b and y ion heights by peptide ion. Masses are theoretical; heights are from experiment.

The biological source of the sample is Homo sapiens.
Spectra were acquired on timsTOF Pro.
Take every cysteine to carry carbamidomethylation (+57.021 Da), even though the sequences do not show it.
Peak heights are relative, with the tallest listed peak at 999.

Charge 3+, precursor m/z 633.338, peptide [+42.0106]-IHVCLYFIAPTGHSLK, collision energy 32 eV
293.161 204 b2+
347.229 220 y3+
370.208 388 y7++
392.229 67 b3+
405.727 170 y8++
414.707 257 b6++
484.288 257 y4+
488.241 154 b7++
535.803 137 y10++
541.309 244 y5+
544.784 194 b8++
552.260 408 b4+
580.302 150 b9++
617.335 70 y11++
642.357 204 y6+
665.344 444 b5+
739.410 999 y7+
776.392 224 b13++
803.427 33 y14++
810.447 304 y8+
828.407 271 b6+
923.531 274 y9+
975.476 197 b7+
1070.599 167 y10+
1088.560 137 b8+

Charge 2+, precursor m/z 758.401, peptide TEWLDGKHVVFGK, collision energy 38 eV
204.134 512 y2+
231.098 517 b2+
351.203 268 y3+
417.177 999 b3+
450.271 388 y4+
530.261 597 b4+
549.340 154 y5+
645.288 204 b5+
686.398 144 y6+
814.493 50 y7+
830.404 139 b7+
871.515 55 y8+
967.463 65 b8+
986.542 259 y9+
1066.532 50 b9+
1099.626 293 y10+
1165.600 333 b10+
1285.705 303 y11+

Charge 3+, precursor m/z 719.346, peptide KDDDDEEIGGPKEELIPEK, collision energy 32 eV
244.129 368 b2+
359.156 421 b3+
373.208 999 y3+
474.183 427 b4+
486.292 408 y4+
589.210 197 b5+
598.830 348 y11++
599.376 401 y5+
655.372 453 y12++
718.253 276 b6+
719.893 519 y13++
779.331 283 b14++
784.414 394 y14++
835.873 256 b15++
841.928 473 y15++
847.295 66 b7+
857.461 79 y7+
892.415 388 b16++
956.955 309 y17++
960.379 250 b8+
1005.463 243 b18++
1014.468 237 y18++
1017.401 184 b9+
1074.422 388 b10+
1082.609 361 y9+